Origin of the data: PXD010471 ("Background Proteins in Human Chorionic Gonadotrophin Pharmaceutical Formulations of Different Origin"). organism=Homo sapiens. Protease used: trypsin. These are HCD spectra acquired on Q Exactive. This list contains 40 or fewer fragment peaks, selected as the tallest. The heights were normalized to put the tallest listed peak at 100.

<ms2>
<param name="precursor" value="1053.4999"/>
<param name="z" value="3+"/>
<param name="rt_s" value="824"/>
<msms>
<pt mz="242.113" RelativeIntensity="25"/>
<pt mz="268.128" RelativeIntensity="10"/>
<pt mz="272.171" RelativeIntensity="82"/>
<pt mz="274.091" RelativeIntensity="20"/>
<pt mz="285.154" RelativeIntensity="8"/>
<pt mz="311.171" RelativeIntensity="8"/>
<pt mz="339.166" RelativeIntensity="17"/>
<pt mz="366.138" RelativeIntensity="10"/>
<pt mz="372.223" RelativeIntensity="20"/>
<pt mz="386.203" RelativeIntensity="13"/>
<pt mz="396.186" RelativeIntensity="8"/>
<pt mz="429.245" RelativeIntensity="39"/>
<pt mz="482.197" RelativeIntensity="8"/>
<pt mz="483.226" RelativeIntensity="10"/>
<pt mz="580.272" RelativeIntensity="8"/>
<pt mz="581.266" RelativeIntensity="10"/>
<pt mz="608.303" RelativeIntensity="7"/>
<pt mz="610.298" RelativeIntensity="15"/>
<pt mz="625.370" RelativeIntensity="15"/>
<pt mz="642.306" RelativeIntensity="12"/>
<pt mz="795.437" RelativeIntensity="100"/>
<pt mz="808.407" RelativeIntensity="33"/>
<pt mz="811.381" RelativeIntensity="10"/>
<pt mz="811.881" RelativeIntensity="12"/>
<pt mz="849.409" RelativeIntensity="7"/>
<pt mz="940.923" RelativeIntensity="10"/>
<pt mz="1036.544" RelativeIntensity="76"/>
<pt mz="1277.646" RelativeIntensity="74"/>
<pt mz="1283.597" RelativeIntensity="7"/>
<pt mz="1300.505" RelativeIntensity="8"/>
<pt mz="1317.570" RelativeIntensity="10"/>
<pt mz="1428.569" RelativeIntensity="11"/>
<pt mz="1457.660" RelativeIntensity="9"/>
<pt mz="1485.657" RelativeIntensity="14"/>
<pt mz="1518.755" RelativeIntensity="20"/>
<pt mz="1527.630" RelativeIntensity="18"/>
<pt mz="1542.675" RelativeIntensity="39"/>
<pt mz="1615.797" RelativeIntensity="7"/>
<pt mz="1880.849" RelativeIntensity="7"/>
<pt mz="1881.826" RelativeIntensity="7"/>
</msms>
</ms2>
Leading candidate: DGSPGGKGDRGENGSPGAPGAPGHPGPP[+15.9949]GPVGPAGK (prob. 0.30); alternatively other (prob. 0.70)
Neutral mass: 3157.478 Da
Peak identities:
- 795.44: y9
- 429.25: y5
- 242.11: GSP internal
- 372.22: y4
- 625.37: y7
- 581.27: b7-H2O
- 268.13: GPP[+15.9949] internal
- 311.17: GPVG internal